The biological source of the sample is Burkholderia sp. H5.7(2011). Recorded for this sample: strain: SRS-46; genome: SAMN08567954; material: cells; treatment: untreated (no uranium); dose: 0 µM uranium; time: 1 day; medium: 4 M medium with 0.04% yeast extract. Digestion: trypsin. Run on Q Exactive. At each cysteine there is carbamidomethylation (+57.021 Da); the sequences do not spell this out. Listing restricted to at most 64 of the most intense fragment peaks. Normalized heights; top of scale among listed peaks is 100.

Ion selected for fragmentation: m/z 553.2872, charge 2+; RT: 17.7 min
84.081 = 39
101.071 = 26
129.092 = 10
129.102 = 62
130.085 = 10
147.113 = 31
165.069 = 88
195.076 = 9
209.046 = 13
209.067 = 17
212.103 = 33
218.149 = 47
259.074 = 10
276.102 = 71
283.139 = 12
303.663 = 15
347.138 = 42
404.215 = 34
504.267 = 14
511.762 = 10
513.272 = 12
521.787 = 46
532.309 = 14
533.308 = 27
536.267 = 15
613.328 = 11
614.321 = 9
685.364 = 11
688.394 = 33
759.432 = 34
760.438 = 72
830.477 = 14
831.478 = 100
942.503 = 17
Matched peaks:
mz,ion
276.102,b2
347.138,b3
759.432,y7
688.394,y6
212.103,b2-CH4SO
101.071,a1
830.477,y8
283.139,b3-CH4SO
259.074,b2-NH3
Top hit: QM[+15.9949]AALEALSR
Match confidence: 0.90
Also possible: none found
Mods: oxidation on M2
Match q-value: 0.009
Source protein: Integrase (C5615_37955, A0A2S8HXF5)
Location: 182-191
Measured neutral mass: 1104.560 Da
Order not fixed by the main ion series: Q1-M2, L5-R10